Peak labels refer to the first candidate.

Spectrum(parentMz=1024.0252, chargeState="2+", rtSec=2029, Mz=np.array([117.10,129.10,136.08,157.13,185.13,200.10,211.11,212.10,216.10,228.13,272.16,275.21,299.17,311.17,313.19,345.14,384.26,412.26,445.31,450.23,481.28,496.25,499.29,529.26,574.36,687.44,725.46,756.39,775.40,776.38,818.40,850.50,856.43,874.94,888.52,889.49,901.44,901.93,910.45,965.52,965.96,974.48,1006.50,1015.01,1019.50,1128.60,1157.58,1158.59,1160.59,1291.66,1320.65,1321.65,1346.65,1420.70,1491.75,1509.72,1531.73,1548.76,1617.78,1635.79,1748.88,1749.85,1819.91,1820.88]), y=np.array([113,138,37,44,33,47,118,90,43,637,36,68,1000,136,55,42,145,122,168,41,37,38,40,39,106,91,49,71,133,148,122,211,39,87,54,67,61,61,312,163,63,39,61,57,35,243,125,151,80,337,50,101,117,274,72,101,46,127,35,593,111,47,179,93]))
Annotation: 129.10 is y1-H2O; 136.08 is immonium Y; 157.13 is internal AI-CO; 185.13 is internal AI; 200.10 is internal QA; 211.11 is b2-NH3; 216.10 is internal SQ; 228.13 is b2; 272.16 is internal AIS; 275.21 is y2; 299.17 is b3; 313.19 is internal QAI; 345.14 is internal SQE; 384.26 is a4; 412.26 is b4; 445.31 is y4; 481.28 is b5-H2O; 499.29 is b5; 574.36 is y5; 687.44 is y6; 756.39 is b7; 818.40 is y13 2+; 850.50 is y7; 874.94 is y14 2+; 901.44 is b8-H2O; 910.45 is y15 2+; 965.52 is y8; 974.48 is y16 2+; 1015.01 is precursor-H2O 2+; 1128.60 is y9; 1291.66 is y10; 1420.70 is y11; 1531.73 is y12-NH3; 1548.76 is y12; 1617.78 is y13-H2O; 1635.79 is y13; 1748.88 is y14; 1819.91 is y15
Proposed peptide: VQAISQEYYDYLEGLKK
Certainty: high, 99%
Runners-up: none
Calculated mass: 2046.0310 Da
Error: +2.4 ppm
Intensity explained: 74%
Bonds covered: 14 of 16
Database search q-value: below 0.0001
Protein match: Gliding motility-associated protein GldM (Celly_0757, F0RCB2)
Protein positions: 82-98
Organism: Cellulophaga lytica
Observed mass: 2046.036 Da
Stretches of unproven order: G14-L15
Probable co-eluting peptide: KIAELGIYPAVDPLDSTSR (2+), giving 450.23 is y4; 725.46 is b7; 775.40 is y7; 888.52 is b8; 1157.58 is y11; 1320.65 is y12

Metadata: Organisms in this study: Cellulophaga lytica and Pseudosulfitobacter pseudonitzschiae. The protease here was trypsin. Instrument and fragmentation method: Orbitrap Exploris 480, HCD.